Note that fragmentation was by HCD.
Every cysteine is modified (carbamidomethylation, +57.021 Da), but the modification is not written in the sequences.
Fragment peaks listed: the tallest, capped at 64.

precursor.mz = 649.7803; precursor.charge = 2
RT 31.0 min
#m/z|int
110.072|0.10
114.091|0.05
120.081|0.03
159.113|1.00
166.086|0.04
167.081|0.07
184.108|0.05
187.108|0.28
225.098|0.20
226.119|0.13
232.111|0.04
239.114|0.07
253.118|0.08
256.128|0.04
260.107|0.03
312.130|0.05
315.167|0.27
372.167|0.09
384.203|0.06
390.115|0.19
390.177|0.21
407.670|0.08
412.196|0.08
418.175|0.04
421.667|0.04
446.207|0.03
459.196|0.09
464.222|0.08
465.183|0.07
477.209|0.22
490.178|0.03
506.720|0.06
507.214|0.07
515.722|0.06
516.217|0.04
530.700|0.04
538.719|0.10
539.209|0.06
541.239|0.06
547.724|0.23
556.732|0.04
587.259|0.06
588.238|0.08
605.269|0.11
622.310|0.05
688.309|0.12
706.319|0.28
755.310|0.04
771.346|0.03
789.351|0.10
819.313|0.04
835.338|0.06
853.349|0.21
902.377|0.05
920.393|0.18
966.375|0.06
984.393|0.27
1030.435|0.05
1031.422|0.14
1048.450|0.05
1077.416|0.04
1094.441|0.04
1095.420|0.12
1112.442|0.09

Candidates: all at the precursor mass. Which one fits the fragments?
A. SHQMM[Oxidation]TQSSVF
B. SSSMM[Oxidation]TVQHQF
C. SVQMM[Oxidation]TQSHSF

Candidate C, SVQMM[Oxidation]TQSHSF. Counting the matched b and y ions gives 2 for A, 1 for B and 13 for C.

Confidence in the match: near certain
Assigned peaks: 166.086: y1, 253.118: y2, 390.177: y3, 477.209: y4, 605.269: y5, 706.319: y6, 853.349: y7, 984.393: y8, 1112.442: y9, 556.732: y9^2, 187.108: b2, 315.167: b3, 446.207: b4, 372.167: y3-H2O, 459.196: y4-H2O, 587.259: y5-H2O, 588.238: y5-NH3, 688.309: y6-H2O, 789.351: y7-CH4SO, 835.338: y7-H2O, 418.175: y7-H2O^2, 920.393: y8-CH4SO, 966.375: y8-H2O, 1048.450: y9-CH4SO, 1094.441: y9-H2O, 1095.420: y9-NH3, 547.724: y9-H2O^2, 159.113: a2, 225.098: int. SH, 232.111: int. QM-CO, 260.107: int. QM, 312.130: int. SHS, 110.072: immonium H, 120.081: immonium F